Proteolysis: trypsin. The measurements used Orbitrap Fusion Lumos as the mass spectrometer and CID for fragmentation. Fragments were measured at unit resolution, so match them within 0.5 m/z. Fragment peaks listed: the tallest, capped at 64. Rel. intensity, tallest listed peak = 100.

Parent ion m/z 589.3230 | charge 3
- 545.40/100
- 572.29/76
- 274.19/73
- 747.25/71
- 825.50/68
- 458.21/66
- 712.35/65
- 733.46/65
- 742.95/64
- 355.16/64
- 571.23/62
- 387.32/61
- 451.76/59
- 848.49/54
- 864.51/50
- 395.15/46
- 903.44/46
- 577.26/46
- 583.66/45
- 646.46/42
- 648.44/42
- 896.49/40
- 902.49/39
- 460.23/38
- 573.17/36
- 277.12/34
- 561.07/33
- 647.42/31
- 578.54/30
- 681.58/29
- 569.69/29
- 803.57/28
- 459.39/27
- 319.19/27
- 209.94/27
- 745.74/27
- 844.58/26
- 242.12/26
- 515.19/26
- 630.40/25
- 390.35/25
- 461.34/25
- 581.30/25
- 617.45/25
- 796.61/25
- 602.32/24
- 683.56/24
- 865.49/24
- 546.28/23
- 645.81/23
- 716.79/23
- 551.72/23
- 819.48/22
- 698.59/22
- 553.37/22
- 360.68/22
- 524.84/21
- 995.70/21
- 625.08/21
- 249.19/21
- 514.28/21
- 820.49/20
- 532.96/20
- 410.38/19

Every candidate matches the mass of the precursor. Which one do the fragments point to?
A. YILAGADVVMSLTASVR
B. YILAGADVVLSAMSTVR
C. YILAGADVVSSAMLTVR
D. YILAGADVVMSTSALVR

Answer D: YILAGADVVMSTSALVR. Matching b and y ions: 12 for A, 9 for B, 9 for C and 14 for D.

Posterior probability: 0.99
Annotation: 249.19 (a2), 274.19 (y2), 277.12 (b2), 387.32 (y3), 390.35 (b3), 451.76 (b9^2+), 458.21 (y4), 459.39 (y4 isotope), 545.40 (y5), 546.28 (y5 isotope), 561.07 (b11^2+), 583.66 (p-H2O^3+), 602.32 (b12-H2O^2+), 625.08 (y12^2+), 645.81 (b13-H2O^2+), 646.46 (y6), 681.58 (b14-H2O^2+), 733.46 (y7), 745.74 (y15^2+), 747.25 (b15^2+), 796.61 (b16^2+), 803.57 (b8), 864.51 (y8), 865.49 (y8 isotope), 902.49 (b9)